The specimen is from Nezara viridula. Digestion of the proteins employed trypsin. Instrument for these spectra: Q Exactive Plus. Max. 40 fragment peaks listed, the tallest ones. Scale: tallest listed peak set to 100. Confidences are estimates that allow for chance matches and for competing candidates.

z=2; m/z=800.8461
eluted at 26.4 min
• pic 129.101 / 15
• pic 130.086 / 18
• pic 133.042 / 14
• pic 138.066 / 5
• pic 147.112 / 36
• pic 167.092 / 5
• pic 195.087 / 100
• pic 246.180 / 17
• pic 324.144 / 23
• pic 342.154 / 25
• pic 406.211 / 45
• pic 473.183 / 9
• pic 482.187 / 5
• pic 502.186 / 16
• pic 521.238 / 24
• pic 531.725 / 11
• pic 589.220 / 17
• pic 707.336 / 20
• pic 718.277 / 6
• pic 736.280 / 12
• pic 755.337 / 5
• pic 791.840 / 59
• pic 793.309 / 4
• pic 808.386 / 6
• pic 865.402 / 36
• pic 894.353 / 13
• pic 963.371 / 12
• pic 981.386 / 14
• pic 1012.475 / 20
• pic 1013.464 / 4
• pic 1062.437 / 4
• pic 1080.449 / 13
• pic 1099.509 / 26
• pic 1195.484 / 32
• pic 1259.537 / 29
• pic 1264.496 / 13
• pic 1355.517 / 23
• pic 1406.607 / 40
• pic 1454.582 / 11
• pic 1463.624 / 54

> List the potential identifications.
HGFC[+57.0215]SFGTSVDC[+57.0215]VK, near certain

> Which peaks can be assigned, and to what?
y1 at 147.11 | y2 at 246.18 | y3 at 406.21 | y4 at 521.24 | y6 at 707.34 | y7 at 808.39 | y8 at 865.40 | y9 at 1012.48 | y10 at 1099.51 | y11 at 1259.54 | y12 at 1406.61 | y13 at 1463.62 | b2 at 195.09 | b3 at 342.15 | b4 at 502.19 | b5 at 589.22 | b6 at 736.28 | b7 at 793.31 | b8 at 894.35 | b9 at 981.39 | b10 at 1080.45 | b11 at 1195.48 | b12 at 1355.52 | b13 at 1454.58 | y1-H2O at 129.10 | y1-NH3 at 130.09 | b3-H2O at 324.14 | b6-H2O at 718.28 | b9-H2O at 963.37 | b9-H2O 2+ at 482.19 | b10-H2O at 1062.44 | b10-H2O 2+ at 531.73 | a2 at 167.09 | precursor-H2O 2+ at 791.84 | C(cam) immonium at 133.04

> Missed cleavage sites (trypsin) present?
No.

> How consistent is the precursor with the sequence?
With a calculated m/z of 800.8478, the error comes to -2.1 ppm.